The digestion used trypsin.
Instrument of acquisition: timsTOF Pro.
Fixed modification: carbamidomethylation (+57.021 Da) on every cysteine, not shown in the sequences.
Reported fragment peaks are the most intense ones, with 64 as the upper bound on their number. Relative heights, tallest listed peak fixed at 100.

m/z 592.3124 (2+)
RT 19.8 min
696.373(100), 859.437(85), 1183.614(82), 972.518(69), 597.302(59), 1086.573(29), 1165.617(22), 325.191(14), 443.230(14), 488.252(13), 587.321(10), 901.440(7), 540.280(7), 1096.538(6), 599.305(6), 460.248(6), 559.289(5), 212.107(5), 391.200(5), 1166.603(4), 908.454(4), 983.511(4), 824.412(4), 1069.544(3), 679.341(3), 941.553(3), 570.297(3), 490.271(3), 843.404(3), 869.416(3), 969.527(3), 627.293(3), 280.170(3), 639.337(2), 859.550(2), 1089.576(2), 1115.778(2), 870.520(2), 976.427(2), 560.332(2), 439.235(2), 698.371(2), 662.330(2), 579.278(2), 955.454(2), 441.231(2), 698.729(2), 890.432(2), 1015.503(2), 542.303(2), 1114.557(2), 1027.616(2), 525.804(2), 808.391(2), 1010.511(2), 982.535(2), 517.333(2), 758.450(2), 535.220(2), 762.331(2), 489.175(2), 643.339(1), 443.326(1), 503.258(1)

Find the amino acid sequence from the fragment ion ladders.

From precursor m/z 592.3124 and charge 2+, the neutral mass comes to 1182.610 Da.

y series | from C-terminus | start H2O + H+ (19.018):
y? 439.235: +420.217 = a gap that this step does not resolve
y? 540.280: +101.045 = T
y? 597.302: +57.022 = G
y? 696.373: +99.071 = V
y? 859.437: +163.064 = Y
y? 972.518: +113.081 = L/I
y? 1086.573: +114.055 = N
Gap from the last y ion to MH+: 97.04 = P

b ions in order from the N-terminus, measured from a proton (1.007):
b2 212.107: +211.100 = a gap that fits N + P (order open)
b3 325.191: +113.084 = L/I
b4 488.252: +163.061 = Y
b5 587.321: +99.069 = V
b? 908.454: +321.133 = a gap that this step does not resolve
Going from the last b ion to the whole peptide (MH+ minus water): 257.15 = a gap that fits E + K, or R + T (order open)

Joining the ladders at b 908.454 and y 439.235: 163.06 = Y

Sequence with mass gaps: PNLYVGTY[gap 257.15]. Read L as L or I.

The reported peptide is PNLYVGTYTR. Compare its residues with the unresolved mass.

257.15 = TR (calculated 257.149)
The whole peptide comes to 1182.603 Da, against 1182.610 measured.

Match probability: 0.99
Peak identities: 212.107 -> b2 | 325.191 -> b3 | 391.200 -> internal-NLY | 439.235 -> y3 | 488.252 -> b4 | 490.271 -> internal-NLYV | 540.280 -> y4 | 570.297 -> b5-NH3 | 587.321 -> b5 | 597.302 -> y5 | 679.341 -> y6-NH3 | 696.373 -> y6 | 859.437 -> y7 | 890.432 -> b8-H2O | 908.454 -> b8 | 972.518 -> y8 | 1069.544 -> y9-NH3 | 1086.573 -> y9 | 1183.614 -> precursor